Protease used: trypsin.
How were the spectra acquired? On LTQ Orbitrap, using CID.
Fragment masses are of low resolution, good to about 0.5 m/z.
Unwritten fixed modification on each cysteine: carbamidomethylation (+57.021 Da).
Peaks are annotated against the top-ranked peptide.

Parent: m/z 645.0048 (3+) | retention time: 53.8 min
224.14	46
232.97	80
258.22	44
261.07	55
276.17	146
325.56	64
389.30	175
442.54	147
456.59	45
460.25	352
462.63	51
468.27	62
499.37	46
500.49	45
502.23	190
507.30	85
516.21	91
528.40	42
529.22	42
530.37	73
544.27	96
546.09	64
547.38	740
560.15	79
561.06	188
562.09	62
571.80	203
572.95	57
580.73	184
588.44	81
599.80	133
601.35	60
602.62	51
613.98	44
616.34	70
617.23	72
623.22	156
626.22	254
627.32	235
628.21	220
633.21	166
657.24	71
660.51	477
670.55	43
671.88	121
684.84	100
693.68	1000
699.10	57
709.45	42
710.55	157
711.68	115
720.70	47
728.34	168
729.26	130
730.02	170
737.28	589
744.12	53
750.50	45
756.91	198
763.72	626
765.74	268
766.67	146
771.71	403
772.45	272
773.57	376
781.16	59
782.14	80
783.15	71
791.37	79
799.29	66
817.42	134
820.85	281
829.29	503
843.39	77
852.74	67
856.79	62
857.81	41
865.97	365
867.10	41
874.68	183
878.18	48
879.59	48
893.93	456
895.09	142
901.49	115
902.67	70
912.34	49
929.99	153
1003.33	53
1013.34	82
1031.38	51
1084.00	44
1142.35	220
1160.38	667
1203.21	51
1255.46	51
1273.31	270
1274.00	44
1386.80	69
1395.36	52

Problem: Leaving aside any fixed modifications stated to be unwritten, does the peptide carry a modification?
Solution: No, none to report.

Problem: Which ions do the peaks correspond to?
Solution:
258.22,y2-H2O+
276.17,y2+
389.30,y3+
460.25,y4+
502.23,y9++ or a5+
507.30,b10-H2O++
516.21,b10++
529.22,y5-H2O+
547.38,y5+
571.80,b11-H2O++
580.73,b11++
601.35,b6+
602.62,y11++
660.51,y6+
684.84,b13-H2O++
693.68,b13++ or y13-H2O++
728.34,b14-H2O++
737.28,b14++
773.57,y7+
799.29,b8-H2O+
817.42,b8+ or y15++
829.29,b16++
865.97,y16-H2O++
893.93,b17++
901.49,y17-H2O++
1031.38,b10+
1160.38,b11+

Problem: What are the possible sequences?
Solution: IADETAESLTEILSAIEK
Confidence: 99%

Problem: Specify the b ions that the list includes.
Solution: b6, b10, b11, b14, b16 and b17.

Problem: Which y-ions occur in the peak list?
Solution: y2, y3, y4, y5, y6, y7 and y11.

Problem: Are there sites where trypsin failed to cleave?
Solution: No site was missed.